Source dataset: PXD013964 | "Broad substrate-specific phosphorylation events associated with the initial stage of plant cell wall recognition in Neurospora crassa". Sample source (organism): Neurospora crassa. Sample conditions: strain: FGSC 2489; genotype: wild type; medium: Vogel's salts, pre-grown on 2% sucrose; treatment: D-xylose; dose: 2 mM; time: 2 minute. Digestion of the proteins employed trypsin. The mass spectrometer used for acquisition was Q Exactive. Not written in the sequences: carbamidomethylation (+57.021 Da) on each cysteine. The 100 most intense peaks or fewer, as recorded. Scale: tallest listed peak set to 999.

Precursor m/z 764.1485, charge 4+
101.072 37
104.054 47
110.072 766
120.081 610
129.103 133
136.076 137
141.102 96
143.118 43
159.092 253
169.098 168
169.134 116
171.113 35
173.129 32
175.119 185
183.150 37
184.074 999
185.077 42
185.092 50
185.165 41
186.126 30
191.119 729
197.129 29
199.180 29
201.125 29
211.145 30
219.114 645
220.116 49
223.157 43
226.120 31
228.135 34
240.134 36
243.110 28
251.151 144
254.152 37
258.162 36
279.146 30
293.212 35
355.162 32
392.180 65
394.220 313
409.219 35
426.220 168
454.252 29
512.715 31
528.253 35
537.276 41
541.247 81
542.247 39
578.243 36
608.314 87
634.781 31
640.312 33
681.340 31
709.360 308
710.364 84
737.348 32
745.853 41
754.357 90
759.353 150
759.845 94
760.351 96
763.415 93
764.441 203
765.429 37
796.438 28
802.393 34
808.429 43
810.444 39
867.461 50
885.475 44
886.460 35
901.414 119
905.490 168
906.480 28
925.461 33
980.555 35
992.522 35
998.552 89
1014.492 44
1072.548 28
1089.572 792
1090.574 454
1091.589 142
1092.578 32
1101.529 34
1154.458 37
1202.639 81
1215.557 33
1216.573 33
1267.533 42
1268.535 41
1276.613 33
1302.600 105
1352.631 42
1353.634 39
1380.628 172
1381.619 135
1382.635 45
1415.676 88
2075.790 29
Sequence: GLGPALTGFALLGGGAWVLSNSLFNVDGGHR, probability 90%
PTMs: none | Chemical formula: C139H213N39O39 | Error: -7.7 ppm | Share of listed intensity explained: 27% | Backbone bonds with an ion: 16 of 30 | From protein: Prohibitin (NCU03310, Q7SEN4) | Position in protein: 36-66 | Taxon: Neurospora crassa | Neutral mass: 3052.565 Da | Order taken from the database: G1-L2, P4-A10, L12-G15, A16-V18, G28-H30
Fragment ions:
ion	m/z
y(1)	175.119
y(4)	426.220
y(5)	541.247
y(6)	640.312
y(7)	754.357
y(8)	901.414
y(9)	1014.492
y(10)	1101.529
y(11)	1215.557
y(12)	1302.600
y(13)	1415.676
y(16)^2	886.460
b(2)	171.113
b(3)	228.135
b(10)	885.475
b(11)	998.552
b(9)-H2O	796.438
b(10)-H2O	867.461
b(11)-H2O	980.555
a(2)	143.118
immonium H	110.072
immonium F	120.081
immonium W	159.092
y(5) isotope	542.247